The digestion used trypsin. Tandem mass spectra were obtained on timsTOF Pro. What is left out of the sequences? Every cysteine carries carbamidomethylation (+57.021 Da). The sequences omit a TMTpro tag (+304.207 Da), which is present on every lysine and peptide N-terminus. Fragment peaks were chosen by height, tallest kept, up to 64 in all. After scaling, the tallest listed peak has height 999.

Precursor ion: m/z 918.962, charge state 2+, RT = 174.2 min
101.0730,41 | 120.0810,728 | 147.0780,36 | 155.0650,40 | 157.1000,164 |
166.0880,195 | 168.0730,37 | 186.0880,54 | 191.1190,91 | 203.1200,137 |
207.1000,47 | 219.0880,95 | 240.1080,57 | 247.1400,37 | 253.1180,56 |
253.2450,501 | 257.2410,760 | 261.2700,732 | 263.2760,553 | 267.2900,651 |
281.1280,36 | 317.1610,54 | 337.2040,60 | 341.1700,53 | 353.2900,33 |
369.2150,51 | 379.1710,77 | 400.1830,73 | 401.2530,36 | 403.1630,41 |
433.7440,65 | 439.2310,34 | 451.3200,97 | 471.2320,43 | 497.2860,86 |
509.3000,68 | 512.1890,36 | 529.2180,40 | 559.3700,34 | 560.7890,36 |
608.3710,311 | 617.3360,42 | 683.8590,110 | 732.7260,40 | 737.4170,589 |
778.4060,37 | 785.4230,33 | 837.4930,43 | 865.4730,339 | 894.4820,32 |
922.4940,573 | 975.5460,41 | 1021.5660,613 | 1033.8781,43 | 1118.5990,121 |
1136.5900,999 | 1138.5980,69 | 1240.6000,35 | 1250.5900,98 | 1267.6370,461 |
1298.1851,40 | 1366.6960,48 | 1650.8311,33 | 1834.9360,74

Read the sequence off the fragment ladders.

The precursor at m/z 918.962, charge 2+, has a neutral mass of 1835.909 Da.

y series read C-terminus first; origin at water plus a proton (19.018):
y1 166.0880: +147.0702 = F
y2 253.1180: +87.0300 = S
y4 471.2320: +218.1140 = perhaps A + F (order unknown)
Delta mass, final y ion to intact peptide (MH+): 1365.68 = an unresolved gap

b ladder, starting at 1.007 for a proton, read from the N-terminus:
b2 509.3000: +508.2927 = perhaps F + G, after taking off the terminal +304.21 (order unknown)
b3 608.3710: +99.0710 = V
b4 737.4170: +129.0460 = E
b5 865.4730: +128.0560 = Q
b6 922.4940: +57.0210 = G
b7 1021.5660: +99.0720 = V
b8 1136.5900: +115.0240 = D
b9 1267.6370: +131.0470 = M
b10 1366.6960: +99.0590 = V

These steps get as far as (508.2927 Da)VEQGVDMV(218.1140 Da)SF, leaving the gaps open.

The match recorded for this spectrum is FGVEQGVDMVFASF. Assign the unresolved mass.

(tmtpro)-FG weighs 508.297, for the gap of 508.2927.
FA weighs 218.106, for the gap of 218.1140.
Calculated mass 1835.909 Da; observed 1835.909 Da.

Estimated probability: 0.99
Peak labels: Imm-F (120.0810) | y1 (166.0880) | int(QG) (186.0880) | y2 (253.1180) | int(QGVD) (400.1830) | int(GVDM) (403.1630) | y4 (471.2320) | b2 (509.3000) | b3 (608.3710) | b4 (737.4170) | b5 (865.4730) | b6 (922.4940) | b7 (1021.5660) | b8 (1136.5900) | b9-17 (1250.5900) | b9 (1267.6370) | b10 (1366.6960)